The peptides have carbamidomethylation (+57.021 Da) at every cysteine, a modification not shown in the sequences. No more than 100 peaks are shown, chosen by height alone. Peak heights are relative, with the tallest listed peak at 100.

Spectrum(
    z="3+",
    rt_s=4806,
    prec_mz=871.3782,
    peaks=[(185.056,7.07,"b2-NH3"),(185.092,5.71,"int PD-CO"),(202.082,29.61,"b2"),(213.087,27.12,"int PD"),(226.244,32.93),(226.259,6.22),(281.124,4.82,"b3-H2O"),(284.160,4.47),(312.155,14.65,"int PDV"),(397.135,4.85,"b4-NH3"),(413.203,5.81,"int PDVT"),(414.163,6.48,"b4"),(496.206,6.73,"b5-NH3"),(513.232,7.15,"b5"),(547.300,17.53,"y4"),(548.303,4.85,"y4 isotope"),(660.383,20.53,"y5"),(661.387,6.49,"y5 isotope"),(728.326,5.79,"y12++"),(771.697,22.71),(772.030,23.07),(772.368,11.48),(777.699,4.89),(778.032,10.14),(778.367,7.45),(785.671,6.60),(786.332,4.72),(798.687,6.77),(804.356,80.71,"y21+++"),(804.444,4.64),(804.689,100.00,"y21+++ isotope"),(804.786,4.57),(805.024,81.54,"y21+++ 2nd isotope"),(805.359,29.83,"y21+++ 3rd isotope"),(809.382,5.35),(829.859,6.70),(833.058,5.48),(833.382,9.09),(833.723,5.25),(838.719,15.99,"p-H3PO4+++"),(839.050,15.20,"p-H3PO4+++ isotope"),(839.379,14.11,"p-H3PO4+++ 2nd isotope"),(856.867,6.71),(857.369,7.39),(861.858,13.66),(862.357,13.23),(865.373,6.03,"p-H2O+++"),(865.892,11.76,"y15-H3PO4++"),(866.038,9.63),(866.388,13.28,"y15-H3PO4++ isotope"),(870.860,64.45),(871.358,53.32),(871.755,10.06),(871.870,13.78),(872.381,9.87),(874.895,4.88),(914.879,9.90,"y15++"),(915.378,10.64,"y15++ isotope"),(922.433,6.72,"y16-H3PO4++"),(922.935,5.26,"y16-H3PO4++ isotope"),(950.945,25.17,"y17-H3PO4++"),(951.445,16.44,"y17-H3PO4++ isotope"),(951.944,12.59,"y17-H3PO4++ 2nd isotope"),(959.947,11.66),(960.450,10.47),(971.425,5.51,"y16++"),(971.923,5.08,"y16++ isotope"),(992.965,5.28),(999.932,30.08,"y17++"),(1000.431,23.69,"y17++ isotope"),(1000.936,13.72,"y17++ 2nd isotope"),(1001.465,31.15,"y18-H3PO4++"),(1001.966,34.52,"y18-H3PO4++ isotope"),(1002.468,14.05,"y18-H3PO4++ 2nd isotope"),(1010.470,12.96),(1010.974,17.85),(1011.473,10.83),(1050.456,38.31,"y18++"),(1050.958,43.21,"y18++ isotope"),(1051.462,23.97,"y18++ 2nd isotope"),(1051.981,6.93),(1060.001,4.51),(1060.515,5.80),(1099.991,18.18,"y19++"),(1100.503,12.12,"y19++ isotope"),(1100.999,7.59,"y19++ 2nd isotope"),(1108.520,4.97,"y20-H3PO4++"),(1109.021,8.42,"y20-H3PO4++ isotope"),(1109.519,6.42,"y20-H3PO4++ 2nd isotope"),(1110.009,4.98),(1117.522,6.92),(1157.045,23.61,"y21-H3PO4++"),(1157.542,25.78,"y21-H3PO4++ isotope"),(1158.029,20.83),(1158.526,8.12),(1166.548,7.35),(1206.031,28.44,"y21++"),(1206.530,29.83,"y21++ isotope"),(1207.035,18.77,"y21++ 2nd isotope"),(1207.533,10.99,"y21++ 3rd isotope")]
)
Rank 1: SNPDVTGLDEEGRGES[+79.9663]NDLPQFR (prob. 0.99)
Modifications: phosphorylation on S16; Formula: C104H163N32O45P; Mass error: -2.3 ppm; Intensity explained: 68%; Backbone bonds with an ion: 9 of 22; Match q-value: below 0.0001; Precursor neutral mass: 2611.113 Da

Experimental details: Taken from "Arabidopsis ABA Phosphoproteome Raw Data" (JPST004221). Sample source (organism): Arabidopsis thaliana. Experimental condition: strain: Col-0; genotype: wild type; material: root; treatment: abscisic acid (ABA); dose: 50 µM; time: 0 min; extract: phosphopeptide enrichment (HAMMOC). The peptides result from digestion with trypsin. Spectra from Q Exactive, fragmentation method HCD.